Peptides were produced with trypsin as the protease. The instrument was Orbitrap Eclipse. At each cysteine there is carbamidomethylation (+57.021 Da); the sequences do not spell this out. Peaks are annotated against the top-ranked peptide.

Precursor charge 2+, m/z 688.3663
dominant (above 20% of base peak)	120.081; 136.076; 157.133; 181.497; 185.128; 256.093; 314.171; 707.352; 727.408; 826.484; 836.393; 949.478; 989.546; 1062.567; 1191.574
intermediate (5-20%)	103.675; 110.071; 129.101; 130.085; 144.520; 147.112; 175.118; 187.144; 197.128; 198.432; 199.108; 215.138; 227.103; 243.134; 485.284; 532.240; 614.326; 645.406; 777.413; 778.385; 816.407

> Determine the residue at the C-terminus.
It is arginine (R).

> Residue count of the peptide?
It has 12 residues.

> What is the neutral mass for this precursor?
1374.718 Da, i.e. (m/z − 1.00728) × 2.

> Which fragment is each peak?
157.133  a2
175.118  y1
185.128  b2
215.138  internal LE-CO
243.134  internal LE
314.171  b3
707.352  y6
836.393  y7
949.478  y8
1062.567  y9

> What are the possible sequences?
ALEILETCIASR, 0.99

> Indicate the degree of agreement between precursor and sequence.
Using the theoretical m/z of 688.3661, one obtains an error of +0.3 ppm.

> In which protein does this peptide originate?
Uncharacterized protein (TGME49_287180, S8F8A7), residues 1732 to 1743.

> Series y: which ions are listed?
y1, y6, y7, y8 and y9.